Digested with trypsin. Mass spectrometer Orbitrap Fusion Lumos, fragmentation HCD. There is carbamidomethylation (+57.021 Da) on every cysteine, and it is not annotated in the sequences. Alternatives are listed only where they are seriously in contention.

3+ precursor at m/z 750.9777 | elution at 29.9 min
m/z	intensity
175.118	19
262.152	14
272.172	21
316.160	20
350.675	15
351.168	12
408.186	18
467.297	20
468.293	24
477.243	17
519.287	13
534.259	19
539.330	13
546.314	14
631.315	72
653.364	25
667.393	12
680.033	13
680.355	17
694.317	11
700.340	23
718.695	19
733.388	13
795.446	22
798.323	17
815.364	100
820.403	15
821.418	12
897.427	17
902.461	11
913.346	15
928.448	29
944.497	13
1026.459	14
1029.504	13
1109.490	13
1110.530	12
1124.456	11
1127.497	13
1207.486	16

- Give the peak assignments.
  175.118,y1
262.152,y2
477.243,y4
534.259,y5
631.315,y6
316.160,y6++
798.323,y7
913.346,y8
694.317,b6
1124.456,b10
700.340,y7-H3PO4
350.675,y7-H3PO4++
815.364,y8-H3PO4
408.186,y8-H3PO4++
928.448,y9-H3PO4
1029.504,y10-H3PO4
467.297,b5-H3PO4
897.427,b9-H3PO4
1026.459,b10-H3PO4
1207.486,b11-H2O

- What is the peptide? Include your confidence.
  KVAS[Phospho]VEEGDETLDS[Phospho]PGSQSR (0.99)